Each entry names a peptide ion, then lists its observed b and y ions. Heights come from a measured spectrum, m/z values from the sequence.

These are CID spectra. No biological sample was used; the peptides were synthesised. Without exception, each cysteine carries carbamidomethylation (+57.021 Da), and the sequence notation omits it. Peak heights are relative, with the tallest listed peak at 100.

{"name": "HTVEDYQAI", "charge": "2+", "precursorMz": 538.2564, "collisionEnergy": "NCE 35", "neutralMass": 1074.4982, "ions": [[203.139, 9.0, "y2"], [331.198, 2.0, "y3"], [373.161, 3.0, "b6²⁺"], [437.190, 23.0, "b7²⁺"], [467.225, 1.0, "b4"], [472.709, 100.0, "b8²⁺"], [494.261, 2.0, "y4"], [582.252, 3.0, "b5"], [745.315, 5.0, "b6"], [873.374, 28.0, "b7"], [944.411, 20.0, "b8"]]}

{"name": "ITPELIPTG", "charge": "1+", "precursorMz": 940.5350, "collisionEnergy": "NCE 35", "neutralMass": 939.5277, "ions": [[441.234, 3.0, "b4"], [554.318, 15.0, "b5"], [667.403, 100.0, "b6"], [726.403, 10.0, "y7"], [764.455, 2.0, "b7"], [865.503, 2.0, "b8"]]}

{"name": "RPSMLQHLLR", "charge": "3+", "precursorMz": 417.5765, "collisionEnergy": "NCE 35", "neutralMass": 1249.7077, "ions": [[171.100, 2.3, "b3²⁺"], [175.119, 72.7, "y1"], [201.147, 6.8, "y3²⁺"], [254.161, 8.0, "b2"], [269.677, 46.6, "y4²⁺"], [288.203, 51.1, "y2"], [293.163, 9.1, "b5²⁺"], [333.706, 6.8, "y5²⁺"], [341.193, 5.7, "b3"], [357.192, 8.0, "b6²⁺"], [390.248, 38.6, "y6²⁺"], [401.287, 100.0, "y3"], [425.721, 30.7, "b7²⁺"], [455.768, 5.7, "y7²⁺"], [472.234, 47.7, "b4"], [482.263, 27.3, "b8²⁺"], [499.284, 10.2, "y8²⁺"], [538.346, 84.1, "y4"], [547.811, 21.6, "y9²⁺"], [585.318, 40.9, "b5"], [666.405, 11.4, "y5"], [713.376, 34.1, "b6"], [779.489, 1.1, "y6"], [850.435, 1.1, "b7"]]}

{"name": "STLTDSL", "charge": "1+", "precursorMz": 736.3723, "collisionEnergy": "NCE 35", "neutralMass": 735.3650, "ions": [[219.134, 3.0, "y2"], [302.171, 6.0, "b3"], [334.161, 3.0, "y3"], [403.219, 33.0, "b4"], [435.209, 32.0, "y4"], [518.246, 68.0, "b5"], [548.293, 37.0, "y5"], [605.278, 100.0, "b6"], [649.340, 1.0, "y6"]]}